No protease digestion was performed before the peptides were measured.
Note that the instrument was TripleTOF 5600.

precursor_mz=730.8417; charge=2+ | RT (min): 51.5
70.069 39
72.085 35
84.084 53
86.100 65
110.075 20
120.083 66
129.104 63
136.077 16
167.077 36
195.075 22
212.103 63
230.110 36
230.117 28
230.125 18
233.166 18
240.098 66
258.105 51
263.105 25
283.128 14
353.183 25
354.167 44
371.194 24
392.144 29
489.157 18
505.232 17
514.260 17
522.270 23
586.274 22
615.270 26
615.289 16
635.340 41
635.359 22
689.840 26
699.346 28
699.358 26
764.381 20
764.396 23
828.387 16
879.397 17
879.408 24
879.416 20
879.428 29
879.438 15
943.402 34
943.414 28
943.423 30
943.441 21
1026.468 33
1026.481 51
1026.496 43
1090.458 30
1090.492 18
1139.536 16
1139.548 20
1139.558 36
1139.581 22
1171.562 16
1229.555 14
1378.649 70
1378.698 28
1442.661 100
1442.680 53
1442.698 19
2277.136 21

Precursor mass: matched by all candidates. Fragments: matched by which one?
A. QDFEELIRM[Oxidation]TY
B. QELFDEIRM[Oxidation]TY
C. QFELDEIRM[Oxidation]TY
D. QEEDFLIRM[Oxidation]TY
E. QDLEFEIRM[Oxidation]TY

Select B (QELFDEIRM[Oxidation]TY).

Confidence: very high
Ion assignments:
- 120.083: immonium F
- 136.077: immonium Y
- 230.117: a_2
- 240.098: b_2-H2O
- 258.105: b_2
- 283.128: y_2
- 353.183: b_3-H2O
- 354.167: b_3-NH3
- 371.194: b_3
- 392.144: int. FDE
- 505.232: int. ELFD
- 514.260: int. DEIR
- 522.270: y_4-CH4SO
- 586.274: y_4
- 615.270: b_5-H2O
- 699.346: y_5
- 764.396: y_6-CH4SO
- 828.387: y_6
- 879.416: y_7-CH4SO
- 943.423: y_7
- 1026.496: y_8-CH4SO
- 1090.492: y_8
- 1139.581: y_9-CH4SO